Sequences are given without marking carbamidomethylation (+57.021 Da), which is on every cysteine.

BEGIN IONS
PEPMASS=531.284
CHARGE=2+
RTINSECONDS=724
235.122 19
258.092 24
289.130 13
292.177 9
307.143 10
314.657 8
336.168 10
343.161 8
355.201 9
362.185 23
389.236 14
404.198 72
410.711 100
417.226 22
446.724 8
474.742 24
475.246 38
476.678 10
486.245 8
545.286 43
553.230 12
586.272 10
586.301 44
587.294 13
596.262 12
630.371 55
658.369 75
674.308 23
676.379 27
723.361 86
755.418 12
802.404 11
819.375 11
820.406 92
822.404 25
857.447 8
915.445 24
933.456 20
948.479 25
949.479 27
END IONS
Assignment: IGAPHT(-h2o)VPCK
Confidence in the match: strong, 90%
PTMs: dehydration on T6
Formula: C47H76N14O12S
Monoisotopic mass: 1060.5488 Da
Bond coverage: 7 of 9
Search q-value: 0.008
Measured neutral mass: 1060.553 Da
Stretches of unproven order: G2-A3, T6-V7
Assignments: 307.143 y2, 404.198 y3, 586.301 y5, 723.361 y6, 362.185 y6^2, 820.406 y7, 410.711 y7^2, 948.479 y9, 474.742 y9^2, 658.369 b7, 755.418 b8, 915.445 b9, 486.245 y4-17, 802.404 y7-18, 630.371 a7, 258.092 int(PC), 417.226 int(PHT(-h2o)V), 674.308 int(PHT(-h2o)VPC), 949.479 y9+i

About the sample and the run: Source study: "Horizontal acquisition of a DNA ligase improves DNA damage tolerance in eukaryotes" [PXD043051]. Source species: Adineta vaga. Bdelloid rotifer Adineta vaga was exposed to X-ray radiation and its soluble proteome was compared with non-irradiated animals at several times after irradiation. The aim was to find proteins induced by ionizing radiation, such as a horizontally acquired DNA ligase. Experimental condition: material: whole animal soluble protein extract. For digestion, trypsin was used. The data come from timsTOF Pro.